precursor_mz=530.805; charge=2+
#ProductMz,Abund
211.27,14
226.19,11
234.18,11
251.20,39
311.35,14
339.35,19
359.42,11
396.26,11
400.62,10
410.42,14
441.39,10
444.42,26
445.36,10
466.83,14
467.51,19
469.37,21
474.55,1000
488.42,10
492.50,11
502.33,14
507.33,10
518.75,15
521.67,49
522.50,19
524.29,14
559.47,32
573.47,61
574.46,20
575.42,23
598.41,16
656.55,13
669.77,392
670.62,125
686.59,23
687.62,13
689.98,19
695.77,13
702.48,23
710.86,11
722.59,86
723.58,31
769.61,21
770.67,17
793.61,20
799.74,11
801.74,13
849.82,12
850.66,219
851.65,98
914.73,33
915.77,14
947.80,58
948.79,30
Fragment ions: 474.55 (y9^2), 559.47 (y5), 573.47 (b6), 574.46 (b6 13C), 702.48 (b7), 722.59 (y6), 723.58 (y6 13C), 793.61 (y7), 850.66 (y8), 851.65 (y8 13C), 914.73 (b9), 915.77 (b9 13C), 947.80 (y9), 948.79 (y9 13C)
Rank 1: LPGAYAELVK
Confidence: 99%
Mods: none | Chemical formula: C50H81N11O14 | Bonds covered: 8 of 9 | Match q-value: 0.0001 | Stretches of unproven order: L8-V9

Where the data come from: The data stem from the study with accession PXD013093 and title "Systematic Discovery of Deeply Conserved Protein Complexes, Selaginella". Sample origin: Selaginella moellendorffii. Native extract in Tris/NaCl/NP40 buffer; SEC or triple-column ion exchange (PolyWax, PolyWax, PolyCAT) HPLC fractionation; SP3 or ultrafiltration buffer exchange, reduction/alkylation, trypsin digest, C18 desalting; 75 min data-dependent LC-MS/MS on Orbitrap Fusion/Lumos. Recorded for this sample: run type: fraction series; material: green tissue; extract: native protein extract, size exclusion chromatography; fraction: SEC fraction 20. For digestion, trypsin was used. MS instrument: Orbitrap Fusion Lumos. Fragments were measured at unit resolution, so match them within 0.5 m/z.